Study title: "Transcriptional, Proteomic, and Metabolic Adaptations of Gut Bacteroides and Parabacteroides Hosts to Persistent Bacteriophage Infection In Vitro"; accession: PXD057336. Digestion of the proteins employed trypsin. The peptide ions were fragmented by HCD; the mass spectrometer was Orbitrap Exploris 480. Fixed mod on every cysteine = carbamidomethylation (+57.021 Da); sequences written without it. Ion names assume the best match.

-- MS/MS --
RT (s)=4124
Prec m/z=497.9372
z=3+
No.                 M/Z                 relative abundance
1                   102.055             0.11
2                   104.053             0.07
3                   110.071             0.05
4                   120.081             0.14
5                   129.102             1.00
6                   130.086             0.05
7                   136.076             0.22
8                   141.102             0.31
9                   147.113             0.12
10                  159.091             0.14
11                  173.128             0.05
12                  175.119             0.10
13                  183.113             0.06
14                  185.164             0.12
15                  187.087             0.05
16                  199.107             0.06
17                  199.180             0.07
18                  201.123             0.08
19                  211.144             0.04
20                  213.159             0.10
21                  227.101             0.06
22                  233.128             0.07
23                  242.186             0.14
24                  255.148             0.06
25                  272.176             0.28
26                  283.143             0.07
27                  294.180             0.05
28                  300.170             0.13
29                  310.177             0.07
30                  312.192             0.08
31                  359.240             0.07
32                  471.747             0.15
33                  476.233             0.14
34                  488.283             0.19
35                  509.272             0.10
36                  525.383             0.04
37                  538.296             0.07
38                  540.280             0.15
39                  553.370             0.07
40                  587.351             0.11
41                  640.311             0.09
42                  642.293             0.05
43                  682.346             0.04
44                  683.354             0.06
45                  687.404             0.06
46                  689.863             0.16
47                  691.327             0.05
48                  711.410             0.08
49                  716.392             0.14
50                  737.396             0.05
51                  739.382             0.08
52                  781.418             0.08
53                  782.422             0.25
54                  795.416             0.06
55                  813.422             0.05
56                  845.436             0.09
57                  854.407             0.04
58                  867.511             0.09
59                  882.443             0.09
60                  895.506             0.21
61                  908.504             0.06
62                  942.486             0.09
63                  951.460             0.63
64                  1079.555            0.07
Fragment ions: 104.053 Imm-M, 129.102 y1-H2O+, 130.086 y1-NH3+, 136.076 Imm-Y, 147.113 y1+, 159.091 Imm-W, 272.176 a2+, 300.170 b2+, 310.177 y2+, 476.233 y8++, 509.272 y4+, 540.280 y9++, 640.311 y5+, 642.293 PDVMAQ internal, 689.863 y11++, 739.382 y6+, 854.407 y7+, 951.460 y8+, 1079.555 y9+
Hits:
  IWLKPDVMAQYK (confidence 99%)
Molecular formula: C71H110N16O17S
Mass error: -3.9 ppm
Bond coverage: 10 of 11
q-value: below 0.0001
Order not fixed by the main ion series: A9-Q10